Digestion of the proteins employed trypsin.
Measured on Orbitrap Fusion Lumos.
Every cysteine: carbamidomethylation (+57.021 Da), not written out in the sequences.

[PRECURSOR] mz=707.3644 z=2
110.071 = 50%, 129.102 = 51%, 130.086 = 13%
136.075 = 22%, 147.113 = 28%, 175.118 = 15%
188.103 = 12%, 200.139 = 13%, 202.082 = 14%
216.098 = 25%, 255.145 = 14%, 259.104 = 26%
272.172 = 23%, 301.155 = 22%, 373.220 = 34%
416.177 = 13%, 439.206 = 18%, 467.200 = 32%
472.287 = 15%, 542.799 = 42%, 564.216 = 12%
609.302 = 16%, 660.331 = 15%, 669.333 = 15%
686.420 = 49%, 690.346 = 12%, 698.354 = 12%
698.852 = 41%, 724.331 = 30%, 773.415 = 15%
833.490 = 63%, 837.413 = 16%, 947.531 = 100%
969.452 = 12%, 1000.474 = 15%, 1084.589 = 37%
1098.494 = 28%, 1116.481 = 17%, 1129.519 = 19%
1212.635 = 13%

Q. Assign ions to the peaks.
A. 175.118: y1+ | 272.172: y2+ | 373.220: y3+ | 472.287: y4+ | 686.420: y6+ | 833.490: y7+ | 947.531: y8+ | 1084.589: y9+ | 542.799: y9++ | 202.082: b2+ | 259.104: b3+ | 467.200: b5+ | 255.145: y2-NH3+ | 564.216: b6-NH3+ | 439.206: a5+ | 698.354: parent-H2O++ | 698.852: parent-NH3++ | 110.071: imm(H)

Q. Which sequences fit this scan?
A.
#1 SNGAHNFTIVTPR, probability 99%